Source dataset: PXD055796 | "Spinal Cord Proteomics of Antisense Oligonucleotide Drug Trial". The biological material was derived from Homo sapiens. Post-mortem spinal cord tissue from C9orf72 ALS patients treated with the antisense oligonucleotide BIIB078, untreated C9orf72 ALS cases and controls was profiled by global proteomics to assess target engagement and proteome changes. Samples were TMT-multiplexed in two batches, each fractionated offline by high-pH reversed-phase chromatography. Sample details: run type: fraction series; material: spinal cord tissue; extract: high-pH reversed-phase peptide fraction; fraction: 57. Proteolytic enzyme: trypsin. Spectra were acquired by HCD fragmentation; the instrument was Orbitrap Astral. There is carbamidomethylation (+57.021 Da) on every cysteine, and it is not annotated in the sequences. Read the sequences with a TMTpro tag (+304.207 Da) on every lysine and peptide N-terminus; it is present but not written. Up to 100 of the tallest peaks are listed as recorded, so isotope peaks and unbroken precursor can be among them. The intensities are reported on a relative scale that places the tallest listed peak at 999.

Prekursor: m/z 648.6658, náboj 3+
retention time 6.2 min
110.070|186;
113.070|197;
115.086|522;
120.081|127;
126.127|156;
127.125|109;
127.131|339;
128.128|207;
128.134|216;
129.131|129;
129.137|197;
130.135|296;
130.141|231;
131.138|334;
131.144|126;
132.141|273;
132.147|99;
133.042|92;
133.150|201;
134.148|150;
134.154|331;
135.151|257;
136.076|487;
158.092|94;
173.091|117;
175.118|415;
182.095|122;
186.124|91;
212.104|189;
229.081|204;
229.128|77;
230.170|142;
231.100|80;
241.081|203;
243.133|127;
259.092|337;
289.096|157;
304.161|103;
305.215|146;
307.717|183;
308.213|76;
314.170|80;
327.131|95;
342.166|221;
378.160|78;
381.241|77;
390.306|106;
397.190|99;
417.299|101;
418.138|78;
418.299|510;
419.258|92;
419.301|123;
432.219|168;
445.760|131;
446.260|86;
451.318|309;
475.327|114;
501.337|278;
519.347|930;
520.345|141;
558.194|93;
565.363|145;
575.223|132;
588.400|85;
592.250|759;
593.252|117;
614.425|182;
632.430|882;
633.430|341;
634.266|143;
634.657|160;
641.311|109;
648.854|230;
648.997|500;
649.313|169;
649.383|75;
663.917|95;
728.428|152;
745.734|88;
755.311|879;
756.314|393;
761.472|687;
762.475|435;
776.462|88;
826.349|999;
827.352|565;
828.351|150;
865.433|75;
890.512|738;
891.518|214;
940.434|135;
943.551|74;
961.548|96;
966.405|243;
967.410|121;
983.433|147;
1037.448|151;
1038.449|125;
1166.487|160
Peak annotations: 175.118 y1 +R, 304.161 y2 +E, 432.219 y3 +Q, 592.250 y4 +C, 755.311 y5 +Y, 378.160 y5^2, 826.349 y6 +A, 983.433 y7 +R(+0.98), 418.299 b1 +L, 519.347 b2 +T, 632.430 b3 +L, 761.472 b4 +E, 890.512 b5 +E, 961.548 b6 +A, 158.092 y1-NH3, 575.223 y4-NH3, 966.405 y7-NH3, 1037.448 y8-NH3, 1166.487 y9-NH3, 501.337 b2-H2O, 390.306 a1, 229.128 int(AR(+0.98)), 241.081 int(EE-H2O), 243.133 int(LE), 259.092 int(EE), 289.096 int(CQ), 418.138 int(CQE), 133.042 imm(C(cam)), 136.076 imm(Y), 305.215 whole tag, 126.127 tag reporter, 127.125 tag reporter, 127.131 tag reporter, 128.128 tag reporter, 128.134 tag reporter, 129.131 tag reporter, 129.137 tag reporter, 130.135 tag reporter, 130.141 tag reporter, 131.138 tag reporter, 131.144 tag reporter, 132.141 tag reporter, 132.147 tag reporter, 133.150 tag reporter, 134.148 tag reporter, 134.154 tag reporter, 135.151 tag reporter, 419.301 b1 13C, 593.252 y4 13C, 633.430 b3 13C, 756.314 y5 13C, 762.475 b4 13C, 827.352 y6 13C, 828.351 y6 13C2, 891.518 b5 13C, 967.410 y7-NH3 13C, 1038.449 y8-NH3 13C
Suggested sequence: LTLEEAR(+0.98)AYCQER, 90%
Chemical formula: C76[13C]7H135N21[15N]2O28S
Theoretical neutral mass: 1942.9743 Da
Mass error: +0.6 ppm
Intensity explained: 72%
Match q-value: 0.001
Source protein: Brevican core protein (BCAN, Q96GW7)